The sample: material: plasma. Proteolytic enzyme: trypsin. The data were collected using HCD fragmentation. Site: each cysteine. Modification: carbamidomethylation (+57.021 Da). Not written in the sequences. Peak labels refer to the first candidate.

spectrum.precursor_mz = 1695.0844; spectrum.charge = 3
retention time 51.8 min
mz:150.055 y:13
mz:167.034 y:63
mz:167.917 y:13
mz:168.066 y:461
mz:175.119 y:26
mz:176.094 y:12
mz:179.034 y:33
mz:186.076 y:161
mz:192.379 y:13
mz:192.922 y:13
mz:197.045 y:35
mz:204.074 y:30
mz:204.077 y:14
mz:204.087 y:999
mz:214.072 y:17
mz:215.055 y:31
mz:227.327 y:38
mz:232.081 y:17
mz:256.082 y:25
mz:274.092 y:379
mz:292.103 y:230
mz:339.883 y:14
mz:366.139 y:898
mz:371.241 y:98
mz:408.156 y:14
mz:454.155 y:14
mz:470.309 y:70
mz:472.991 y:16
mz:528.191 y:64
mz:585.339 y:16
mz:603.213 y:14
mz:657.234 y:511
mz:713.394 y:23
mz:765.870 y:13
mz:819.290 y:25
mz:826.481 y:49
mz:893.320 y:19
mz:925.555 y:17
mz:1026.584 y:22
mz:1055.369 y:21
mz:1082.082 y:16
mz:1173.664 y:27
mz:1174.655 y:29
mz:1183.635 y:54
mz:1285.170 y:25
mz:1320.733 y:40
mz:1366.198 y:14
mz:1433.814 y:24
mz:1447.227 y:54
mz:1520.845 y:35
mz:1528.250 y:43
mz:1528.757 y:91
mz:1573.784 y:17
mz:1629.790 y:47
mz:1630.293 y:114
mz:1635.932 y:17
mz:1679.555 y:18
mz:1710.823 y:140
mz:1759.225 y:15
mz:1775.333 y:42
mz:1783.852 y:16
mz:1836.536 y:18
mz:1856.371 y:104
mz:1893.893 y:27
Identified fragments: y1 = 175.119 | y3 = 371.241 | y4 = 470.309 | y5 = 585.339 | y6 = 713.394 | y7 = 826.481 | y8 = 925.555 | y9 = 1026.584 | y10 = 1173.664 | y11 = 1320.733 | y12 = 1433.814 | y13 = 1520.845 | HexNAc-2H2O oxonium = 168.066 | HexNAc-H2O oxonium = 186.076 | HexNAc oxonium = 204.087 | NeuAc-H2O oxonium = 274.092 | NeuAc oxonium = 292.103 | HexHexNAc oxonium = 366.139 | Hex2HexNAc oxonium = 528.191 | HexHexNAcNeuAc oxonium = 657.234 | Y1++ = 1183.635 | Y2++ = 1285.170 | Y3++ = 1366.198 | Y4++ = 1447.227 | Y5++ = 1528.250 | Y5++ isotope = 1528.757
Plausible peptides:
#1 VSNQTLSLFFTVLQDVPVR, glycosylated (about 2920 Da of glycan, composition uncertain) (0.90)
Neutral mass: 5082.231 Da